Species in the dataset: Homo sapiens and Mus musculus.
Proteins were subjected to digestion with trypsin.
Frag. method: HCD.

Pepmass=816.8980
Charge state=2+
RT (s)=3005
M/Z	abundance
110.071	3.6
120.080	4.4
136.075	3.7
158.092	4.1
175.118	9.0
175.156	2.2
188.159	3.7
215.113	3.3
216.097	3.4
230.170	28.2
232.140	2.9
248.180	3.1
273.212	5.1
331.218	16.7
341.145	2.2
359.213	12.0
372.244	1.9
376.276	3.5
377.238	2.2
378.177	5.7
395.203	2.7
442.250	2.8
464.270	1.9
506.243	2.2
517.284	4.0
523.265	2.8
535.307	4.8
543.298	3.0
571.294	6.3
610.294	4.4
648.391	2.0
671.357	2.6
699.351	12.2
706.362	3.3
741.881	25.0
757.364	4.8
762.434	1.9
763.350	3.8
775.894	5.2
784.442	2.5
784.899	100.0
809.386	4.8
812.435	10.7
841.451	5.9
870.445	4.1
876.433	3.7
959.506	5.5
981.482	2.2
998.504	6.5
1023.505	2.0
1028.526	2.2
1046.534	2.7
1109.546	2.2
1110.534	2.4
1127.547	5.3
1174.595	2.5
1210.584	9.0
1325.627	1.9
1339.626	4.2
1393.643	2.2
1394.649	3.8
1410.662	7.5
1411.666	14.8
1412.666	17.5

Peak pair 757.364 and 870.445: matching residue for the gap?
With a residue mass of 113.084, leucine or isoleucine (L/I) matches the gap of 113.081.

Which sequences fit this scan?
(tmt)-EM(ox)EQLFSQYGR [confident, 99%]

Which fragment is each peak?
imm F 120.080; imm Y 136.075; y1-NH3 158.092; y1 175.118; y2-NH3 215.113; tag ion 230.170; y2 232.140; a1 331.218; b1 359.213; y3-NH3 378.177; y3 395.203; b2-CH4SO 442.250; b2 506.243; y4 523.265; b3-CH4SO 571.294; y5 610.294; b4-CH4SO 699.351; y6 757.364; b4 763.350; precursor-CH4SO++ 784.899; b5-CH4SO 812.435; y7 870.445; b5 876.433; b6-CH4SO 959.506; y8-NH3 981.482; y8 998.504; b6 1023.505; b7-CH4SO 1046.534; y9-H2O 1109.546; b7 1110.534; y9 1127.547; b8-CH4SO 1174.595; y10-CH4SO 1210.584

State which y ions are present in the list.
y1, y2, y3, y4, y5, y6, y7, y8 and y9.

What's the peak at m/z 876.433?
Assignment for m/z 876.433: b5, i.e. the first 5 residues (EMEQL), charge 1+.

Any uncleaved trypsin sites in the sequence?
None present.